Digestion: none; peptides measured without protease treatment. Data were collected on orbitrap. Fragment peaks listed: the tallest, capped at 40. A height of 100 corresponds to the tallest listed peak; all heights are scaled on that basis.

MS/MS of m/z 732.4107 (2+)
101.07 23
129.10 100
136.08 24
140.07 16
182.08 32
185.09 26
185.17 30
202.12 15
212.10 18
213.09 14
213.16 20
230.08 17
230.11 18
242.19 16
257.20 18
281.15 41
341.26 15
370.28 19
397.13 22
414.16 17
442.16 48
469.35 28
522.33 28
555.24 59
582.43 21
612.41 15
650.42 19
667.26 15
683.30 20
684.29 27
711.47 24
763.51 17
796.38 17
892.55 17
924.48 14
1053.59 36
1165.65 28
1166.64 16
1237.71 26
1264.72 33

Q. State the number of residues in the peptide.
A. It has 12 residues.

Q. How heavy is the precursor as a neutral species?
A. 1462.807 Da, calculated as (m/z − 1.00728) × 2.

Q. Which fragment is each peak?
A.
- a1, 101.07
- immonium Y, 136.08
- y1, 182.08
- LV-CO internal, 185.17
- a2, 202.12
- b2-H2O, 212.10
- b2-NH3, 213.09
- LV internal, 213.16
- DN internal, 230.08
- b2, 230.11
- LK internal, 242.19
- KK internal, 257.20
- y2, 281.15
- KLV internal, 341.26
- LKK internal, 370.28
- b4-NH3, 442.16
- KKLV internal, 469.35
- y4, 522.33
- b5-NH3, 555.24
- y5, 650.42
- b6-H2O, 683.30
- b6-NH3, 684.29
- y6, 763.51
- b7-H2O, 796.38
- y7, 892.55
- b8-H2O, 924.48
- b10-H2O, 1165.65
- b10-NH3, 1166.64
- b11-H2O, 1264.72

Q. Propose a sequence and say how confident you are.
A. QTDNLELKKLVY (99%)

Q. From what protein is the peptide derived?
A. AP-1 complex subunit beta-1 (AP1B1, Q10567), residues 59 to 70 (other genes whose proteins hold it: 1).

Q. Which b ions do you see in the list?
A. b2.